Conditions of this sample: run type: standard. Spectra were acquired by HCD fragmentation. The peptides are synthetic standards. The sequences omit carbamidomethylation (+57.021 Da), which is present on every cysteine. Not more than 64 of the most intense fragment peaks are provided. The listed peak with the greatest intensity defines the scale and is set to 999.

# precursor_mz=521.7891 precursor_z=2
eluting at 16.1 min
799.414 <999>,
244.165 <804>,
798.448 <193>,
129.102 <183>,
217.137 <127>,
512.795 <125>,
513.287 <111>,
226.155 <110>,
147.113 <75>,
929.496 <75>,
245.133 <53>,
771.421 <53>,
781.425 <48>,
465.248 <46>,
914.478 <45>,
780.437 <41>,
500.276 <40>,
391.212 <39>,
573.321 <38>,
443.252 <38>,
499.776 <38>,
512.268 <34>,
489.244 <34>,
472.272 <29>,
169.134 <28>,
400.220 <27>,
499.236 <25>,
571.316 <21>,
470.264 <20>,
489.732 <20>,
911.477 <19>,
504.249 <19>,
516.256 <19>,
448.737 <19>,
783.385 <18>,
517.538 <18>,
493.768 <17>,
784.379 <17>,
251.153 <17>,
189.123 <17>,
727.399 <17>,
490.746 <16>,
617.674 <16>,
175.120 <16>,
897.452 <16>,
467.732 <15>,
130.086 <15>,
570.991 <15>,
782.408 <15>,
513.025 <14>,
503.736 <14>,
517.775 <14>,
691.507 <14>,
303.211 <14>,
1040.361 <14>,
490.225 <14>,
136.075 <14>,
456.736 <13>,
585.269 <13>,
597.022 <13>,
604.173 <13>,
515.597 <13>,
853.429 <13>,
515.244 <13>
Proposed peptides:
  IMARTPEPK	high
Monoisotopic mass: 1041.5641 Da; Explained intensity: 75%; Backbone bonds with an ion: 7 of 8; Neutral mass: 1041.564 Da
Peak labels:
799.414 <999> b7,
244.165 <804> y2,
798.448 <193> y7,
129.102 <183> y1-H2O,
217.137 <127> a2,
512.795 <125> none,
513.287 <111> none,
226.155 <110> y2-H2O,
147.113 <75> y1,
929.496 <75> y8,
245.133 <53> b2,
771.421 <53> a7,
781.425 <48> y7-NH3,
465.248 <46> y8++,
914.478 <45> none,
780.437 <41> y7-H2O,
500.276 <40> none,
391.212 <39> b7-H2O++,
573.321 <38> b5,
443.252 <38> none,
499.776 <38> none,
512.268 <34> none,
489.244 <34> none,
472.272 <29> b4,
169.134 <28> none,
400.220 <27> none,
499.236 <25> none,
571.316 <21> y5,
470.264 <20> y4,
489.732 <20> none,
911.477 <19> y8-H2O,
504.249 <19> none,
516.256 <19> none,
448.737 <19> b8++,
783.385 <18> none,
517.538 <18> none,
493.768 <17> none,
784.379 <17> none,
251.153 <17> none,
189.123 <17> none,
727.399 <17> y6,
490.746 <16> none,
617.674 <16> none,
175.120 <16> none,
897.452 <16> none,
467.732 <15> none,
130.086 <15> y1-NH3,
570.991 <15> none,
782.408 <15> none,
513.025 <14> none,
503.736 <14> none,
517.775 <14> none,
691.507 <14> none,
303.211 <14> none,
1040.361 <14> none,
490.225 <14> none,
136.075 <14> none,
456.736 <13> y8-NH3++,
585.269 <13> none,
597.022 <13> none,
604.173 <13> none,
515.597 <13> none,
853.429 <13> none,
515.244 <13> none